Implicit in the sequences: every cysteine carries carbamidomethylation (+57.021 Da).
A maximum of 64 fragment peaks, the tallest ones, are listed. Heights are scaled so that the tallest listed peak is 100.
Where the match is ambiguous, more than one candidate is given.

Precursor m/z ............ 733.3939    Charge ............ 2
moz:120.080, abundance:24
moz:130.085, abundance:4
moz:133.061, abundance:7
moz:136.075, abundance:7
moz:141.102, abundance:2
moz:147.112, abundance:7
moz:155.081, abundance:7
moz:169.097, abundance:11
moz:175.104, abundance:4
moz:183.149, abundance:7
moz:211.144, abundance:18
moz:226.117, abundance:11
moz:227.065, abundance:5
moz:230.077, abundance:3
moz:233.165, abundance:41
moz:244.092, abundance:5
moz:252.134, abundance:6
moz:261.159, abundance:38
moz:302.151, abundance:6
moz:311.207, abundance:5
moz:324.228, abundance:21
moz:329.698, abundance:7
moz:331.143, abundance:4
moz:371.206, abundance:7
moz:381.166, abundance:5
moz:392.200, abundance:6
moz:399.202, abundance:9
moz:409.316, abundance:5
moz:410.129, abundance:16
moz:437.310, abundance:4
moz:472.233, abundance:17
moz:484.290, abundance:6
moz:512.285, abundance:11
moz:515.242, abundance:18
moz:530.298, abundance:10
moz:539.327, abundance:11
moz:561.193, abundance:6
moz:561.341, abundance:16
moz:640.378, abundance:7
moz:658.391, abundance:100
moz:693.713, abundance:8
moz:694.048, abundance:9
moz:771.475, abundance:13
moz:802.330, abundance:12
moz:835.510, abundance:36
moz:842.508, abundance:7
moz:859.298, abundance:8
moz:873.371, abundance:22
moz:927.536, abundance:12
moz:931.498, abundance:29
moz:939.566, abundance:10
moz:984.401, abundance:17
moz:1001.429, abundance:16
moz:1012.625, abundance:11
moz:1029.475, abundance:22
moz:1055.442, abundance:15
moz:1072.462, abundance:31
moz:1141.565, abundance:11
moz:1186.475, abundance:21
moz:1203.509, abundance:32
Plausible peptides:
1. LPLLPPES[Phospho]PGPLR (90%)
Mods: phosphorylation on S8
Calculated monoisotopic mass: 1464.7742 Da
Backbone bonds with an ion: 4 of 12
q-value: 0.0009
Precursor neutral mass: 1464.773 Da
Order not fixed by the main ion series: L1-P2, P5-S8, P9-R13
Ions assigned:
moz:120.080, abundance:24, id:?
moz:130.085, abundance:4, id:?
moz:133.061, abundance:7, id:?
moz:136.075, abundance:7, id:?
moz:141.102, abundance:2, id:?
moz:147.112, abundance:7, id:?
moz:155.081, abundance:7, id:?
moz:169.097, abundance:11, id:?
moz:175.104, abundance:4, id:?
moz:183.149, abundance:7, id:a2
moz:211.144, abundance:18, id:b2
moz:226.117, abundance:11, id:?
moz:227.065, abundance:5, id:?
moz:230.077, abundance:3, id:?
moz:233.165, abundance:41, id:?
moz:244.092, abundance:5, id:?
moz:252.134, abundance:6, id:?
moz:261.159, abundance:38, id:?
moz:302.151, abundance:6, id:?
moz:311.207, abundance:5, id:?
moz:324.228, abundance:21, id:b3
moz:329.698, abundance:7, id:?
moz:331.143, abundance:4, id:?
moz:371.206, abundance:7, id:?
moz:381.166, abundance:5, id:?
moz:392.200, abundance:6, id:?
moz:399.202, abundance:9, id:?
moz:409.316, abundance:5, id:a4
moz:410.129, abundance:16, id:?
moz:437.310, abundance:4, id:b4
moz:472.233, abundance:17, id:?
moz:484.290, abundance:6, id:?
moz:512.285, abundance:11, id:?
moz:515.242, abundance:18, id:y9++
moz:530.298, abundance:10, id:?
moz:539.327, abundance:11, id:y5
moz:561.193, abundance:6, id:?
moz:561.341, abundance:16, id:?
moz:640.378, abundance:7, id:?
moz:658.391, abundance:100, id:?
moz:693.713, abundance:8, id:?
moz:694.048, abundance:9, id:?
moz:771.475, abundance:13, id:?
moz:802.330, abundance:12, id:?
moz:835.510, abundance:36, id:?
moz:842.508, abundance:7, id:?
moz:859.298, abundance:8, id:?
moz:873.371, abundance:22, id:?
moz:927.536, abundance:12, id:?
moz:931.498, abundance:29, id:y9-H3PO4
moz:939.566, abundance:10, id:?
moz:984.401, abundance:17, id:?
moz:1001.429, abundance:16, id:?
moz:1012.625, abundance:11, id:?
moz:1029.475, abundance:22, id:y9
moz:1055.442, abundance:15, id:?
moz:1072.462, abundance:31, id:?
moz:1141.565, abundance:11, id:?
moz:1186.475, abundance:21, id:?
moz:1203.509, abundance:32, id:?

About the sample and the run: In terms of species, the sample is from Homo sapiens. Conditions of this sample: material: cancer cell line. The digestion used trypsin. Instrument used: Q Exactive Plus.